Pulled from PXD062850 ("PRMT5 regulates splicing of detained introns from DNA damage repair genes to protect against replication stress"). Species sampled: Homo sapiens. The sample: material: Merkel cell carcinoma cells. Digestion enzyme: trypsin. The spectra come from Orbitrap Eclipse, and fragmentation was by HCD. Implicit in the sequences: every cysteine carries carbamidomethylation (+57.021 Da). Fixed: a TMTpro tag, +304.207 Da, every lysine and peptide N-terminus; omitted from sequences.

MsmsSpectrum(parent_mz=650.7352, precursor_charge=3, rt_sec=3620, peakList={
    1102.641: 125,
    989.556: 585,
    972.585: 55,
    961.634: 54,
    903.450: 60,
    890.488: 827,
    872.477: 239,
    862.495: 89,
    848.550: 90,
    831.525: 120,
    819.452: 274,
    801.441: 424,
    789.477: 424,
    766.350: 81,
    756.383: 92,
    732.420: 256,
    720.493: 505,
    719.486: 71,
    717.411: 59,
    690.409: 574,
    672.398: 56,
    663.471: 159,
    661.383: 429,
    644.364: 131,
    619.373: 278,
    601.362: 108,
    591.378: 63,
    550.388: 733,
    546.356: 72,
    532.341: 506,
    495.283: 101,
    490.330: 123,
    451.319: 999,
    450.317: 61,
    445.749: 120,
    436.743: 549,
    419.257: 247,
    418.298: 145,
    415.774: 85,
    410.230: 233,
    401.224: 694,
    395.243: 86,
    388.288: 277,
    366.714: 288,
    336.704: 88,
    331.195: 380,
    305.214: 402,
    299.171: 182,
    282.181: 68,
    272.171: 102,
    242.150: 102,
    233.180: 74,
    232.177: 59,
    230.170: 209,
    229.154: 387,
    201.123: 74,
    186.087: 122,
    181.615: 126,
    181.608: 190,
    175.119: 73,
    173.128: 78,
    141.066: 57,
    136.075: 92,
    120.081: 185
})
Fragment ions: internal QG at 186.09 | internal IQ at 242.15 | internal IQG at 299.17 | whole tag at 305.21 | b1 at 419.26 | y1 at 451.32 | b2 at 532.34 | y2 at 550.39 | b3 at 661.38 | y3 at 663.47 | y4 at 720.49 | b4 at 732.42 | b5-H2O at 801.44 | b5 at 819.45 | y5-NH3 at 831.53 | y5 at 848.55 | a6 at 862.50 | b6-H2O at 872.48 | b6 at 890.49 | y6 at 961.63 | b7 at 989.56 | b8 at 1102.64
Sequences that fit:
1. NLEASAVIQGLVK (99%)
Calculated mass: 1949.1807 Da
Error: +1.6 ppm
Bonds covered: 12 of 12
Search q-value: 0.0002
Neutral mass: 1949.184 Da
Residues whose order the peaks leave open: none